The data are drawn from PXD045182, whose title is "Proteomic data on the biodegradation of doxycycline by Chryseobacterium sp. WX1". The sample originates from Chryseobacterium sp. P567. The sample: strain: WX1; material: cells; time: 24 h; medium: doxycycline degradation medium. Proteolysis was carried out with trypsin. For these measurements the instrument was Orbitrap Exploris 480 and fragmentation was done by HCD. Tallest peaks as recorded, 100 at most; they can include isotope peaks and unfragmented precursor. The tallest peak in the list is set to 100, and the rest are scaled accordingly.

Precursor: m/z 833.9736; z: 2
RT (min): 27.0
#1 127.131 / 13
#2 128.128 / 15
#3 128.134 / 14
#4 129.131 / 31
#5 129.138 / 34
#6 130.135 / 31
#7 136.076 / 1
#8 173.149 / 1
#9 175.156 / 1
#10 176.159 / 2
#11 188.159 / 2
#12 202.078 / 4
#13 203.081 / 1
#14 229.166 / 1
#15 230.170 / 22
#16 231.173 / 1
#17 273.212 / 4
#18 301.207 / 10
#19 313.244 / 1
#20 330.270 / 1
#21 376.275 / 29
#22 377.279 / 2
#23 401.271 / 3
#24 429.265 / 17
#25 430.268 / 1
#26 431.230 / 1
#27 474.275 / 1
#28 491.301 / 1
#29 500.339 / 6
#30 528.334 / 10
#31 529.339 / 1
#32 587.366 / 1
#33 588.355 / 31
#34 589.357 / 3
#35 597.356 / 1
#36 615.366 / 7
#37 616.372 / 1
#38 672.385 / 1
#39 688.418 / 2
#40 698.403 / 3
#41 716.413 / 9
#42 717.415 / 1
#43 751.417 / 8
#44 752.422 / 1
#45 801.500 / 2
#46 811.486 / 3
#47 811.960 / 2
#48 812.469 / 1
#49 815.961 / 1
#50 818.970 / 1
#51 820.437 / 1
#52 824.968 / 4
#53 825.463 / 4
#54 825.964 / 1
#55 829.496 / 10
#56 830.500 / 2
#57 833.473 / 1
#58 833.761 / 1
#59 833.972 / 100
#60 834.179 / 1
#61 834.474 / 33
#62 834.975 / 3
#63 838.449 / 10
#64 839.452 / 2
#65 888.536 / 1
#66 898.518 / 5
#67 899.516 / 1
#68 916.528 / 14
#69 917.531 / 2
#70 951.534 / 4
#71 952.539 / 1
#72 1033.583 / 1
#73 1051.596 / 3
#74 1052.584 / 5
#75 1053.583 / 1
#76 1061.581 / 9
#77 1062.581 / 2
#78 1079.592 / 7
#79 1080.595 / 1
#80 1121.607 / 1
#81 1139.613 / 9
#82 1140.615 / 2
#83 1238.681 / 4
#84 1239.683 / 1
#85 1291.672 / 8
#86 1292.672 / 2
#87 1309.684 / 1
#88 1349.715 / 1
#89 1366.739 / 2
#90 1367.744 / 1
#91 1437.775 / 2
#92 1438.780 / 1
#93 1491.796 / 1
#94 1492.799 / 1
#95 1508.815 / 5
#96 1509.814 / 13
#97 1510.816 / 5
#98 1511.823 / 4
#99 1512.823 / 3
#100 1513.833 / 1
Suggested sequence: (+229.16)-AQVSTLSYPDK(+229.16)
Confidence: 0.99
Modifications: a TMT 6/10/11-plex tag on the N-terminus and a TMT 6/10/11-plex tag on K11; Error: -1.0 ppm; Matched intensity: 91%; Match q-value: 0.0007; Precursor neutral mass: 1665.933 Da; Order not fixed by the main ion series: none
Fragment ions:
376.275: y1 +K(+229.16)
491.301: y2 +D
588.355: y3 +P
751.417: y4 +Y
838.449: y5 +S
951.534: y6 +L
1052.584: y7 +T
1139.613: y8 +S
1238.681: y9 +V
1366.739: y10 +Q
301.207: b1 +(+229.16)-A
429.265: b2 +Q
528.334: b3 +V
615.366: b4 +S
716.413: b5 +T
829.496: b6 +L
916.528: b7 +S
1079.592: b8 +Y
1291.672: b10 +PD
474.275: y2-NH3
820.437: y5-H2O
1121.607: y8-H2O
1349.715: y10-NH3
597.356: b4-H2O
698.403: b5-H2O
811.486: b6-H2O
898.518: b7-H2O
1061.581: b8-H2O
273.212: a1
401.271: a2
500.339: a3
688.418: a5
801.500: a6
888.536: a7
1051.596: a8
824.968: precursor-H2O^2
833.972: precursor^2
136.076: immonium Y
230.170: whole tag
127.131: reporter
128.128: reporter
128.134: reporter
129.131: reporter
129.138: reporter
130.135: reporter
231.173: whole tag 13C
377.279: y1 13C
430.268: b2 13C
529.339: b3 13C
589.357: y3 13C
616.372: b4 13C
717.415: b5 13C
752.422: y4 13C
825.463: precursor-H2O^2 13C
825.964: precursor-H2O^2 13C2
830.500: b6 13C
834.474: precursor^2 13C
834.975: precursor^2 13C2
839.452: y5 13C
899.516: b7-H2O 13C
917.531: b7 13C
952.539: y6 13C
1053.583: y7 13C
1062.581: b8-H2O 13C
1080.595: b8 13C
1140.615: y8 13C
1239.683: y9 13C
1292.672: b10 13C
1367.744: y10 13C